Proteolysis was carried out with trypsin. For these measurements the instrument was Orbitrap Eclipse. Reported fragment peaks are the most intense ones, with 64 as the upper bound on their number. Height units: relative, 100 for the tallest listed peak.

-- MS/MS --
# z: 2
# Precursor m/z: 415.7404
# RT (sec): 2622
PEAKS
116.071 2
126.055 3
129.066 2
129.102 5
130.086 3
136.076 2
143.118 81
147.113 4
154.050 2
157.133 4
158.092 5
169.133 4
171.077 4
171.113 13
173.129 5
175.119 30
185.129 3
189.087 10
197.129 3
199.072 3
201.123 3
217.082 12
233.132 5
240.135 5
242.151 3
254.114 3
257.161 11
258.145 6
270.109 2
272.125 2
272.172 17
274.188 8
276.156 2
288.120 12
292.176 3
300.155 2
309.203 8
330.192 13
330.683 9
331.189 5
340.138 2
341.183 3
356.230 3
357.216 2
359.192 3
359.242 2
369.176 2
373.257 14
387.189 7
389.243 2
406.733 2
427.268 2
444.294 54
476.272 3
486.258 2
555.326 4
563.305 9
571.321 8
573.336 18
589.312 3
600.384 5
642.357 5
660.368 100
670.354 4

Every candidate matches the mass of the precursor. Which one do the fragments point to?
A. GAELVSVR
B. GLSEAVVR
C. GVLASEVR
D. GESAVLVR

B; GLSEAVVR.

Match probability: 0.99
Annotated peaks:
175.119 y1
274.188 y2
373.257 y3
444.294 y4
573.336 y5
660.368 y6
171.113 b2
258.145 b3
387.189 b4
158.092 y1-NH3
257.161 y2-NH3
356.230 y3-NH3
427.268 y4-NH3
555.326 y5-H2O
642.357 y6-H2O
240.135 b3-H2O
369.176 b4-H2O
143.118 a2
359.192 a4
406.733 p-H2O++
173.129 internal-LS-CO
189.087 internal-SE-CO
199.072 internal-SE-H2O
201.123 internal-LS
217.082 internal-SE
270.109 internal-SEA-H2O
288.120 internal-SEA
300.155 internal-EAV